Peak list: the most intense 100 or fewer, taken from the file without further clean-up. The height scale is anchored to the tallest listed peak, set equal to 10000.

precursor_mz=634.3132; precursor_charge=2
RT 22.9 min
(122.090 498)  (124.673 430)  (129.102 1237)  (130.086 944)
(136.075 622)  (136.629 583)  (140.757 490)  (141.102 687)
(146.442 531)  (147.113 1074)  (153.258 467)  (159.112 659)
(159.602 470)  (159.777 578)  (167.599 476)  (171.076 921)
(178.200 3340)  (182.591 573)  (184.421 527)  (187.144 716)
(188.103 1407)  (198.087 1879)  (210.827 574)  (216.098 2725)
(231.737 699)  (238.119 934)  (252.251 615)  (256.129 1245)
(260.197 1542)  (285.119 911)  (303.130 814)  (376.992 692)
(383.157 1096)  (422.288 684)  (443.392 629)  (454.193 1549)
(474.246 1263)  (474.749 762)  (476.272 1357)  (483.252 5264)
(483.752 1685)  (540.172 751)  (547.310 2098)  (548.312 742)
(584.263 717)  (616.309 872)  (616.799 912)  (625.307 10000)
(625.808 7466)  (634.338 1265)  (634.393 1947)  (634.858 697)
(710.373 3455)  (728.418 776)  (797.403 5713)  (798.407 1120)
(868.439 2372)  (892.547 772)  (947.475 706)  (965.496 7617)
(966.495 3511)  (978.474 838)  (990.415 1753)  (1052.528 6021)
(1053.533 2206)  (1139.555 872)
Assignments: 147.11 (y1), 260.20 (y2), 476.27 (y4), 547.31 (y5), 710.37 (y6), 797.40 (y7), 868.44 (y8), 965.50 (y9), 483.25 (y9^2), 1052.53 (y10), 1139.56 (y11), 216.10 (b2), 303.13 (b3), 129.10 (y1-18), 130.09 (y1-17), 947.48 (y9-18), 474.25 (y9-18^2), 198.09 (b2-18), 285.12 (b3-18), 383.16 (b4-17), 454.19 (b5-17), 990.42 (b10-18), 188.10 (a2), 625.31 (prec-18^2), 238.12 (internal-SPA-18), 256.13 (internal-SPA), 136.08 (Imm-Y), 474.75 (y9-18^2 13C), 483.75 (y9^2 13C), 548.31 (y5 13C), 625.81 (prec-18^2 13C), 798.41 (y7 13C), 966.50 (y9 13C), 1053.53 (y10 13C)
Possible identities:
1) QSSPASYASELK: 99%
Theoretical neutral mass: 1266.6092 Da
Precursor error: +2.1 ppm
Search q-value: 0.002
Protein match: LIM domain and actin-binding protein 1 (Lima1, F1LR10)
Protein's organism: Rattus norvegicus
Precursor neutral mass: 1266.612 Da
Residues whose order the peaks leave open: S9-E10

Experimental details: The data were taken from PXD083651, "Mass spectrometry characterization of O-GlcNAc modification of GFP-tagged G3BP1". Organisms in this study: Homo sapiens and Rattus norvegicus. Adenoviral EGFP-G3BP1 in H9c2 cells, GFP-Trap immunoprecipitation, SDS-PAGE, excised ~79 kDa doublet (bands a-b), in-gel trypsin digestion, C18 desalting; nanoLC on Orbitrap Fusion Lumos, data-dependent HCD-triggered EThcD (HexNAc oxonium ion triggered). The sample: strain: H9c2; material: cardiomyoblast cells, GFP-Trap eluate gel band; genotype: overexpression of human EGFP-G3BP1 (adenovirus); dose: MOI 50; time: 24 h after transduction; medium: DMEM with 10% fetal bovine serum; extract: GFP-Trap pull-down, in-gel trypsin digest; fraction: gel bands a-b (~79 kDa doublet). The peptides result from digestion with trypsin. Instrument and fragmentation method: Orbitrap Fusion Lumos, HCD.